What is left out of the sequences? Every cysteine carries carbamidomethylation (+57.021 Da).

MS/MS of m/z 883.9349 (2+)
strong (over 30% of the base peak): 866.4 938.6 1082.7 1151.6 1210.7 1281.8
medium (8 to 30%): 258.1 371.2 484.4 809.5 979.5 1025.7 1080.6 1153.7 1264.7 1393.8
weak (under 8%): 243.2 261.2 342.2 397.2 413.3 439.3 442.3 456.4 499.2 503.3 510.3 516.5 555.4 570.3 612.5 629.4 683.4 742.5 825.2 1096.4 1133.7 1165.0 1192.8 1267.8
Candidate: MEIEIATIGGYEEVGR (prob. 50%); or MEIEIATLGGYEEVGR (prob. 50%)
Matched peaks for the leading candidate: {"243.2": "b2-H2O", "261.2": "b2", "442.3": "y4-H2O", "503.3": "b4", "809.5": "y7", "866.4": "y8", "979.5": "y9", "1080.6": "y10", "1133.7": "y11-H2O", "1151.6": "y11", "1264.7": "y12", "1393.8": "y13"}

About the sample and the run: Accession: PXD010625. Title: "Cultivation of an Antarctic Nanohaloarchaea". Recorded for this sample: run type: fraction series; organism: Candidatus Nanohaloarchaeum antarcticus with Halorubrum lacusprofundi (enrichment co-culture); material: cells (whole cell protein extract); extract: SDS-PAGE gel slice, in-gel trypsin digest; fraction: gel slice 52-95 kDa. Proteins were subjected to digestion with trypsin. Analysis was carried out on Orbitrap Fusion Lumos. Low-resolution MS/MS; allow 0.5 m/z on fragment masses.